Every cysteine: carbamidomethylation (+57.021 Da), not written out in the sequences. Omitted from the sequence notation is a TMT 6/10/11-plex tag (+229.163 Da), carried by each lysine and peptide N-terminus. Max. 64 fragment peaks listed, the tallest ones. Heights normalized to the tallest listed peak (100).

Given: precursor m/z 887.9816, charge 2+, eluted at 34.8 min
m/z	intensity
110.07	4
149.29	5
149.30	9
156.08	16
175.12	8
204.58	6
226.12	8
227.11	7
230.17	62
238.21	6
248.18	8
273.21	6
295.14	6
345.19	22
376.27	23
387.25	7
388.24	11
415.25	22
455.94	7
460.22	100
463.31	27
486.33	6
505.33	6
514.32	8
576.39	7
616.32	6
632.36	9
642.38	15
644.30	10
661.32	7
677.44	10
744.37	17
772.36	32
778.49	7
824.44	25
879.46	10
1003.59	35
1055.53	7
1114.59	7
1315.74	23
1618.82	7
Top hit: DDPSQPQTTISK
Match confidence: 99%
Mods: only the fixed ones
Formula: C70[13C]8H129N17[15N]2O27
Calculated mass: 1773.9514 Da
Precursor error: -1.6 ppm
Intensity explained: 63%
Order not shown by the fragments: P3-S4, P6-Q7
Labelled peaks: int(QP) 226.12, intact tag 230.17, b1 345.19, y1 376.27, b2 460.22, y2 463.31, y3 576.39, b4 644.30, y4 677.44, a5 744.37, b5 772.36, y5 778.49, precursor-NH3++ 879.46, y7 1003.59, y10 1315.74

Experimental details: Organisms in this study: Homo sapiens and Mus musculus. Sample conditions: method: TMT isobaric labelling, high pH reversed-phase fractionation, nanoLC-MS/MS DDA; fraction: fraction 7. Enzyme: trypsin. Fragmentation method: HCD.